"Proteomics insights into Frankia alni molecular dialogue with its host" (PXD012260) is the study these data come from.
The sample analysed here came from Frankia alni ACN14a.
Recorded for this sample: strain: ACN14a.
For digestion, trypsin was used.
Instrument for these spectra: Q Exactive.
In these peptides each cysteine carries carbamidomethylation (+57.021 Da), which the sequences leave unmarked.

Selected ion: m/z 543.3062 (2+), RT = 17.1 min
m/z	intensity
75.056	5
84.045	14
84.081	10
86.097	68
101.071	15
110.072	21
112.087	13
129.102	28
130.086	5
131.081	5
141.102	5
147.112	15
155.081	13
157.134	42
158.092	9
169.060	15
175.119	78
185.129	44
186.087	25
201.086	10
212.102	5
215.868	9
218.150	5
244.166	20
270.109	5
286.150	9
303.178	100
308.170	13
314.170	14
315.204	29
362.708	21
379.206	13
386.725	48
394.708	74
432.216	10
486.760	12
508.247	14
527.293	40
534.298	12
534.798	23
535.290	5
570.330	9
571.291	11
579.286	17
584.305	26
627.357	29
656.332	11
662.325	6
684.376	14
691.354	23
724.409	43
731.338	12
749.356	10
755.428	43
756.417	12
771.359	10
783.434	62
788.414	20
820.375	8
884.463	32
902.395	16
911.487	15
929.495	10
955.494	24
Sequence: LAEALREQR
P(correct): 99%
Mass error: -1.0 ppm
Share of listed intensity explained: 55%
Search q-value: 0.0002
Protein match: Large ribosomal subunit protein uL10 (rplJ, Q0RRT3)
Protein's organism: Frankia alni
Measured neutral mass: 1084.598 Da
Order taken from the database: A4-R6
Assignments: 303.178 is y2, 175.119 is y1, 86.097 is immonium L/I, 783.434 is b7, 386.725 is y6++, 185.129 is b2, 755.428 is y6-NH3, 157.134 is a2, 527.293 is internal-LREQ, 884.463 is y7-NH3, 955.494 is y8-NH3, 534.798 is prec-NH3++, 101.071 is immonium Q, 911.487 is b8, 84.045 is immonium E-H2O, 684.376 is y5-NH3, 314.170 is b3, 112.087 is immonium R-NH3, 534.298 is prec-H2O++, 486.760 is y8++, 571.291 is y4-NH3, 201.086 is internal-AE, 432.216 is y3, 286.150 is y2-NH3, 158.092 is y1-NH3